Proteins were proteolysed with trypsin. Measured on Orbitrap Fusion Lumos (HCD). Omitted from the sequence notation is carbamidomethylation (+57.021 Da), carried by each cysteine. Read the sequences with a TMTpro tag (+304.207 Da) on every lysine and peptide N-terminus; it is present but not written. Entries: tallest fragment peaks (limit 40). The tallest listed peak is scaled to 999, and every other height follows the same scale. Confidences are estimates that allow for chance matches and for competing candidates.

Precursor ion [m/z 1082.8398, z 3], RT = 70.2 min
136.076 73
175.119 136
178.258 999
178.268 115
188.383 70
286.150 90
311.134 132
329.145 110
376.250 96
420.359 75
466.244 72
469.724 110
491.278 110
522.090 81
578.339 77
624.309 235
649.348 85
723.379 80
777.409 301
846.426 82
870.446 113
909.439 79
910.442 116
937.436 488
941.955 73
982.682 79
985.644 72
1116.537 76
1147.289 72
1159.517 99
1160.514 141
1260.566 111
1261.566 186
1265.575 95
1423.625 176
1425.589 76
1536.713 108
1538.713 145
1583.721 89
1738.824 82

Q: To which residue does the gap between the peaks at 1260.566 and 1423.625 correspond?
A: Gap 163.059: tyrosine (Y), residue mass 163.063.

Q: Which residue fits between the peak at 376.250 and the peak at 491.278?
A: Here the gap is 115.028, a match for aspartate (D) with its residue mass of 115.027.

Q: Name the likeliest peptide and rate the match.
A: ADGTQCPSGSSGTTVIYTCEFVSAYGAR
Confidence: firm

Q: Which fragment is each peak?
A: 136.076 -> imm(Y), 175.119 -> y1, 286.150 -> y3-NH3, 329.145 -> internal-PSGS, 376.250 -> b1, 466.244 -> y4, 491.278 -> b2, 624.309 -> y6, 649.348 -> b4, 723.379 -> y7, 777.409 -> b5, 870.446 -> y8, 909.439 -> a6, 910.442 -> y16-H2O++, 937.436 -> b6, 1159.517 -> y10, 1160.514 -> y10 isotope, 1260.566 -> y11, 1265.575 -> b10, 1423.625 -> y12, 1536.713 -> y13

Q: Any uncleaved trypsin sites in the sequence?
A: There are none.

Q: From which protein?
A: Adhesion G protein-coupled receptor F5 (Adgrf5, G5E8Q8), residues 429 to 456.

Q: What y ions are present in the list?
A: y1, y4, y6, y7, y8, y10, y11, y12 and y13.